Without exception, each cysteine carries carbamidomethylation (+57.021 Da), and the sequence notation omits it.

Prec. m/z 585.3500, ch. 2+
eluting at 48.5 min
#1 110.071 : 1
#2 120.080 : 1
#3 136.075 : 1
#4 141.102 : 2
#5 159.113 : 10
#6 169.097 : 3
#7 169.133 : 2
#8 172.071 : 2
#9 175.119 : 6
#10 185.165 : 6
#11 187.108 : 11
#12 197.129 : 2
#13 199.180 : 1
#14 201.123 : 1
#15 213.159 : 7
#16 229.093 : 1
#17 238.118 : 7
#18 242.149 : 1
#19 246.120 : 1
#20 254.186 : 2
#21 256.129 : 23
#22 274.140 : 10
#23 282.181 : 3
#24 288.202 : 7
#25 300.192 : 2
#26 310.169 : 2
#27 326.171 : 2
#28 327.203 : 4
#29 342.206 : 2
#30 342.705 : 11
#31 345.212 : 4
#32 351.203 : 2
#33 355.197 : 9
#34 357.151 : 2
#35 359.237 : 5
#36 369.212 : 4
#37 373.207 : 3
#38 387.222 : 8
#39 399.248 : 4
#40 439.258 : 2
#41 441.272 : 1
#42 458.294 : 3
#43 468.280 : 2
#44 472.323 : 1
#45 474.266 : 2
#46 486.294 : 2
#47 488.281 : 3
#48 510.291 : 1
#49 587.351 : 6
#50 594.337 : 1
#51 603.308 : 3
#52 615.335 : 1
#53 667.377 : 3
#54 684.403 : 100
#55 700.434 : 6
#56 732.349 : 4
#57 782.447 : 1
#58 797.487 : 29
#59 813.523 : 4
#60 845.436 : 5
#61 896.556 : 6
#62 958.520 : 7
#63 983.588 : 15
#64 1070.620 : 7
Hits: {"VSSVLPVELAR": 0.99}
Elemental formula: C52H92N14O16
Calculated mass: 1168.6816 Da
Error: +3.3 ppm
Backbone bonds with an ion: 9 of 10
Precursor neutral mass: 1168.685 Da
Order not fixed by the main ion series: L9-A10
Labelled peaks: {"175.119": "y1", "359.237": "y3", "488.281": "y4", "587.351": "y5", "684.403": "y6", "342.705": "y6(2+)", "797.487": "y7", "399.248": "y7(2+)", "896.556": "y8", "983.588": "y9", "1070.620": "y10", "187.108": "b2", "274.140": "b3", "373.207": "b4", "486.294": "b5", "667.377": "y6-NH3", "169.097": "b2-H2O", "256.129": "b3-H2O", "355.197": "b4-H2O", "468.280": "b5-H2O", "159.113": "a2", "345.212": "a4", "458.294": "a5", "169.133": "int. PV-CO", "185.165": "int. VL-CO", "197.129": "int. PV", "213.159": "int. VL", "282.181": "int. SVL-H2O", "300.192": "int. SVL", "326.171": "int. PVE", "387.222": "int. SSVL", "439.258": "int. LPVE", "510.291": "int. PVELA"}

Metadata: Species sampled: Homo sapiens. Ions fragmented via HCD.